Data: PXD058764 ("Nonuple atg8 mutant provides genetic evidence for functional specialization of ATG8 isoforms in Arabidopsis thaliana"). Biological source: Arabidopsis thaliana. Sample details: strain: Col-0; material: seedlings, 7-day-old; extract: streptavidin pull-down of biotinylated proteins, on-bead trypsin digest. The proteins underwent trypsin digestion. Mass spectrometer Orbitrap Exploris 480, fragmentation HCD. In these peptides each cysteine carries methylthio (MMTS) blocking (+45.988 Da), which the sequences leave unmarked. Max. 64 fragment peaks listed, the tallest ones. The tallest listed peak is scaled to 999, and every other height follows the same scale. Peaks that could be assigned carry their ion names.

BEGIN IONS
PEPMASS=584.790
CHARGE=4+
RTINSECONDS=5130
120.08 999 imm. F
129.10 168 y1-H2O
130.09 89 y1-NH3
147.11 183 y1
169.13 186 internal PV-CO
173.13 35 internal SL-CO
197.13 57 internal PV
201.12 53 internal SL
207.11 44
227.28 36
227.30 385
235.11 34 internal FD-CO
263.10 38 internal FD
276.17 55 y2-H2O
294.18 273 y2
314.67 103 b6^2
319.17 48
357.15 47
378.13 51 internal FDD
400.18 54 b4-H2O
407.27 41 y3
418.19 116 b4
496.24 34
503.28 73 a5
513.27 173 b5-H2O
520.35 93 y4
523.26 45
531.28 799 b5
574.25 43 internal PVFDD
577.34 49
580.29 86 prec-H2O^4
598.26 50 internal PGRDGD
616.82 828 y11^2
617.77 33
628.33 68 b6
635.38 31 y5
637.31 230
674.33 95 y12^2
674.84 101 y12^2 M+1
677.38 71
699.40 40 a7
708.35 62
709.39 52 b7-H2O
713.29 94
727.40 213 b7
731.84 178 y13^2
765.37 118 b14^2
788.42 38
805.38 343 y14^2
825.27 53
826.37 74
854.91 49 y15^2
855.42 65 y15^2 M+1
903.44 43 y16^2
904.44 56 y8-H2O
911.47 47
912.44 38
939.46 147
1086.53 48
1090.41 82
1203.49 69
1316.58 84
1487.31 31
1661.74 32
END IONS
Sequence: KSDSLPVFDDPGRDGDDLLFK
How sure: high, 99%
Modified residues: none
Elemental formula: C103H158N26O36
Calculated mass: 2335.1332 Da
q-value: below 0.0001
Measured neutral mass: 2335.131 Da